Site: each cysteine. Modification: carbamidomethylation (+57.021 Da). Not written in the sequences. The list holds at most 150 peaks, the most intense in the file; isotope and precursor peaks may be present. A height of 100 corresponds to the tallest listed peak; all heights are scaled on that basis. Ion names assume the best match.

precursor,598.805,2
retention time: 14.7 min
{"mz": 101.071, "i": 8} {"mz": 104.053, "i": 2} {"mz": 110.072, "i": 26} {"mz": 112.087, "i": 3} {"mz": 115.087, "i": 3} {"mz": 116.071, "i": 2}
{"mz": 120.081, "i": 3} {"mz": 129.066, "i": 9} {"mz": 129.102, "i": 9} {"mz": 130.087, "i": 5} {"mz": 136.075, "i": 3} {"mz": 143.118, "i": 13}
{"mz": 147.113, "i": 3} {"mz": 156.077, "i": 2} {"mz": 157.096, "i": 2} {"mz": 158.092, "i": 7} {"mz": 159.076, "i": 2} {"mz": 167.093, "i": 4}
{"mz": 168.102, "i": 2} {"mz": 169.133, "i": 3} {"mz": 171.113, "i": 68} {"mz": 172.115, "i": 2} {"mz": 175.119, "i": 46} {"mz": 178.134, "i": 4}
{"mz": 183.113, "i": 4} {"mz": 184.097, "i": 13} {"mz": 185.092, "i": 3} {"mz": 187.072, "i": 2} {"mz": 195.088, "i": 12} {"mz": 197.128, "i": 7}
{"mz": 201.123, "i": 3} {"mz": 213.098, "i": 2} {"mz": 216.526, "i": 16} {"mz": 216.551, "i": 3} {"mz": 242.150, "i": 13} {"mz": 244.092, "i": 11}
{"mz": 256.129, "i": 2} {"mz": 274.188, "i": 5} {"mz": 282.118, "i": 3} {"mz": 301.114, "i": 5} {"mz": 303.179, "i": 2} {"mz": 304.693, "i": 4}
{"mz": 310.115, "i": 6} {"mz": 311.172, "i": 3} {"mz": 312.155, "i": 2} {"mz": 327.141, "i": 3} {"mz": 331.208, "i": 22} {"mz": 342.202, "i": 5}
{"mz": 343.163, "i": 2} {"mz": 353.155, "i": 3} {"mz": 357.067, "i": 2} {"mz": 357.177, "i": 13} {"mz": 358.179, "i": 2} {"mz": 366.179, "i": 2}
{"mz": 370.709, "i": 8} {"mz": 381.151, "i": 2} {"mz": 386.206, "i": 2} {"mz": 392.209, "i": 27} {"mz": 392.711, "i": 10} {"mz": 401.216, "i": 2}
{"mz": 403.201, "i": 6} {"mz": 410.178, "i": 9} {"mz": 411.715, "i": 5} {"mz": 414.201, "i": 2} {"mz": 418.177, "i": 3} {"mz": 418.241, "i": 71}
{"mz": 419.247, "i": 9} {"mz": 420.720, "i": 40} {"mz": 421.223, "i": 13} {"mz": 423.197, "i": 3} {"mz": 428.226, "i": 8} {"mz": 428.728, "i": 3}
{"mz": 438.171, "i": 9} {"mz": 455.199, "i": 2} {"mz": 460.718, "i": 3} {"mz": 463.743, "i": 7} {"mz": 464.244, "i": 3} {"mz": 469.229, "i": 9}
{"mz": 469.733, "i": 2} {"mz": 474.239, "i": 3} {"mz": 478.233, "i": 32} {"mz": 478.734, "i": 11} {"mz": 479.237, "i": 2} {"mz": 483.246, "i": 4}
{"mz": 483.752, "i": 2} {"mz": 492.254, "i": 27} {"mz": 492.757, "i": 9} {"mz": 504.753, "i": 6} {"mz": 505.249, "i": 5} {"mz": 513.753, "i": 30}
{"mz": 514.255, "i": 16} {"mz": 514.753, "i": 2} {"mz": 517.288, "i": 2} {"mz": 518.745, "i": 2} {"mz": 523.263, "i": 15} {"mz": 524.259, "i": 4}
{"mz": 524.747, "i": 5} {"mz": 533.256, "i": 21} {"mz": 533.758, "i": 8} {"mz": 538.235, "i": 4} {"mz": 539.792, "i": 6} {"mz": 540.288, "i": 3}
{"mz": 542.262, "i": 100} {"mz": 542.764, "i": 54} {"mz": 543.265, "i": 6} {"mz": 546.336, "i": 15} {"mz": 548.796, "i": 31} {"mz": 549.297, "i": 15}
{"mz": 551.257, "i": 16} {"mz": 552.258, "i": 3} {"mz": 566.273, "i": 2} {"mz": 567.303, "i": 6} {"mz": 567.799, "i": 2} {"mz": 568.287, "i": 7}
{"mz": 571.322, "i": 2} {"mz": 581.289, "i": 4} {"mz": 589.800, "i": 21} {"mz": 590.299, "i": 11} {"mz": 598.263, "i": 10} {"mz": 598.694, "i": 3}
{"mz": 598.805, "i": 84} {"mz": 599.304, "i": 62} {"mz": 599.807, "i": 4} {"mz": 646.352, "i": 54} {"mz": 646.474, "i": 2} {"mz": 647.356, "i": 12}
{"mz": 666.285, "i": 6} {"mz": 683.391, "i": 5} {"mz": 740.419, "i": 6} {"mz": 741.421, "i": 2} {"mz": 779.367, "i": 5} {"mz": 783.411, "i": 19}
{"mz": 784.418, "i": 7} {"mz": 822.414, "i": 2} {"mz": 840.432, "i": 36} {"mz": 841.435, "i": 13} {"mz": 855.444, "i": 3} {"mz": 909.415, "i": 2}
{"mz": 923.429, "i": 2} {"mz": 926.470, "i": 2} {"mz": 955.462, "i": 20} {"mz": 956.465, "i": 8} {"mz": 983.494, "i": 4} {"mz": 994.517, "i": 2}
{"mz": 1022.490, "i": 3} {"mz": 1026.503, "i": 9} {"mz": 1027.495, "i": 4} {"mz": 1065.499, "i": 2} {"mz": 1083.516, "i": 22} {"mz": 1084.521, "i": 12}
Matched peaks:
y1 +R	175.119
y2 +V	274.188
y3 +G	331.208
y4 +S	418.241
y5 +K(+100.02)	646.352
y6 +H	783.411
y6 2+	392.209
y7 +G	840.432
y7 2+	420.720
y8 +D	955.462
y8 2+	478.233
y9 +A	1026.503
y9 2+	513.753
y10 +G	1083.516
y10 2+	542.262
b2 +IG	171.113
b3 +A	242.150
b4 +D	357.177
b5 +G	414.201
b6 +H	551.257
b7 +K(+100.02)	779.367
b9 +SG	923.429
b10 +V	1022.490
y1-NH3	158.092
y4-NH3	401.216
y7-H2O	822.414
y7-H2O 2+	411.715
y8-H2O 2+	469.229
y10-H2O	1065.499
a2	143.118
a5	386.206
a6	523.263
precursor-H2O 2+	589.800
precursor 2+	598.805
internal-GA-CO	101.071
internal-GA	129.066
internal-GV-CO	129.102
internal-GV	157.096
internal-AD-CO	159.076
internal-GH-CO	167.093
internal-AD	187.072
internal-GH	195.088
internal-GAD	244.092
internal-GADG	301.114
internal-DGH	310.115
internal-HK(+100.02)	366.179
internal-ADGH	381.151
internal-GHK(+100.02)	423.197
imm(H)	110.072
imm(R-NH3)	112.087
b2 13C	172.115
b4 13C	358.179
y6 2+ 13C	392.711
y4 13C	419.247
y7 2+ 13C	421.223
y8-H2O 2+ 13C	469.733
y8 2+ 13C	478.734
y8 2+ 13C2	479.237
y9 2+ 13C	514.255
y9 2+ 13C2	514.753
y10 2+ 13C	542.764
y10 2+ 13C2	543.265
b6 13C	552.258
precursor-H2O 2+ 13C	590.299
precursor 2+ 13C	599.304
precursor 2+ 13C2	599.807
y5 13C	647.356
y6 13C	784.418
y7 13C	841.435
y8 13C	956.465
y10 13C	1084.521
Leading candidate: IGADGHK(+100.02)SGVR, 0.90
Matched intensity: 74%
Bond coverage: 10 of 10
Source protein: Ubiquinone biosynthesis monooxygenase COQ6, mitochondrial (Coq6, Q8R1S0)
Measured neutral mass: 1195.595 Da
Termini: one end was not made by the enzyme
Order not shown by the fragments: none

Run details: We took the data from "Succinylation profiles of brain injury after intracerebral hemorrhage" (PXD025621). The sample is from Mus musculus. Sample conditions: strain: C57BL/6; material: brain tissue; treatment: sham (saline injection); time: 3 days after surgery; extract: succinyllysine-enriched peptides. Protease for the digest: trypsin. How were the spectra acquired? On Q Exactive HF, using HCD.